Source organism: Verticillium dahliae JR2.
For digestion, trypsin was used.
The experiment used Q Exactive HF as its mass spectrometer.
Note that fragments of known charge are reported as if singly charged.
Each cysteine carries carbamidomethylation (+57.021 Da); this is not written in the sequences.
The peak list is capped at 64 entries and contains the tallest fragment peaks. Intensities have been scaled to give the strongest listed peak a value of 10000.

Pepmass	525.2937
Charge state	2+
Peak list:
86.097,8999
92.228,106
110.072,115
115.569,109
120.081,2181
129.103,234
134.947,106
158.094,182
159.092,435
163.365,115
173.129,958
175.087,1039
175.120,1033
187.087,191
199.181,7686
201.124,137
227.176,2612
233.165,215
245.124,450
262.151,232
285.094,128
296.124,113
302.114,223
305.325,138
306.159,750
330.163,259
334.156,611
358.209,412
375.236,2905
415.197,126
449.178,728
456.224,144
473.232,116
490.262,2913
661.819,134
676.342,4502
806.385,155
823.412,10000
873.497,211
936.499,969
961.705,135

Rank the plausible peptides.
IIFWDLSR (99%)

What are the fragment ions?
175.12: y1 | 262.15: y2 | 375.24: y3 | 490.26: y4 | 676.34: y5 | 823.41: y6 | 936.50: y7 | 227.18: b2 | 158.09: y1-NH3 | 245.12: y2-NH3 | 358.21: y3-NH3 | 473.23: y4-NH3 | 330.16: y5-NH3²⁺ | 806.39: y6-NH3 | 199.18: a2 | 173.13: internal LS-CO | 201.12: internal LS | 302.11: internal WD | 306.16: internal FW-CO | 334.16: internal FW | 415.20: internal WDL | 86.10: immonium L/I | 120.08: immonium F | 159.09: immonium W

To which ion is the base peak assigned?
Ion y6 is the peak at m/z 823.412: the last 6 residues (FWDLSR), charge 1+.

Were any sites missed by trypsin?
Count: 0.

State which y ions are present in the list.
y1, y2, y3, y4, y5, y6 and y7.

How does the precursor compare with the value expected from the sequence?
The expected m/z is 525.2926, making the error +2.2 ppm.